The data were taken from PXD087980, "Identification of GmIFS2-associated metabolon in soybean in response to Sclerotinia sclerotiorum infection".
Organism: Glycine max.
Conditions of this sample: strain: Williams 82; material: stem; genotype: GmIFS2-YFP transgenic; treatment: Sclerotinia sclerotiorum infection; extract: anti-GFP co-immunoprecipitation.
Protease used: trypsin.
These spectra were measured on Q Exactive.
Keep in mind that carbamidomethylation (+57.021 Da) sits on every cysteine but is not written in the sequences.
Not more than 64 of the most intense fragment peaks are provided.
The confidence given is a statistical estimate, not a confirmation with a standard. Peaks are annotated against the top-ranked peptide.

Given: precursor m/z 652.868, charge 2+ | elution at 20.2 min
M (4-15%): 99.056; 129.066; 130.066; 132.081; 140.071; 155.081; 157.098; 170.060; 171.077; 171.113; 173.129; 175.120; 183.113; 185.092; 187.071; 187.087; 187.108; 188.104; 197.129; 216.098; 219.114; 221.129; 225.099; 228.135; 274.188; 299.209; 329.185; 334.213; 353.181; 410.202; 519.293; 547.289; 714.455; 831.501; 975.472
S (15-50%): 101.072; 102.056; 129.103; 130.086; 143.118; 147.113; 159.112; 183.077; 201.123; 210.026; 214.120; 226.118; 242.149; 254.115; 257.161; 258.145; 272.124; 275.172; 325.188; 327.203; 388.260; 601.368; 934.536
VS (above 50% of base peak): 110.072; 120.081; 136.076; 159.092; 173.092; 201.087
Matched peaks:
147.113 y1
275.172 y2
388.260 y3
601.368 y6
714.455 y7
934.536 y9
201.087 b2
272.124 b3
129.103 y1-H2O
130.086 y1-NH3
257.161 y2-H2O
258.145 y2-NH3
183.077 b2-H2O
254.115 b3-H2O
353.181 b4-H2O
410.202 b5-H2O
102.056 a1
173.092 a2
214.120 internal GGV
228.135 internal AVG
242.149 internal AAV
327.203 internal LGGV
101.072 Imm-Q
136.076 Imm-Y
Putative IDs:
1) EAAVGYLGGVIQK (99%)
Mods: none; Formula: C59H97N15O18; Calculated monoisotopic mass: 1303.7136 Da; Share of listed intensity explained: 46%; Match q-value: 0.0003; Neutral mass: 1303.721 Da; Stretches of unproven order: E1-A2, G5-Y6, G8-V10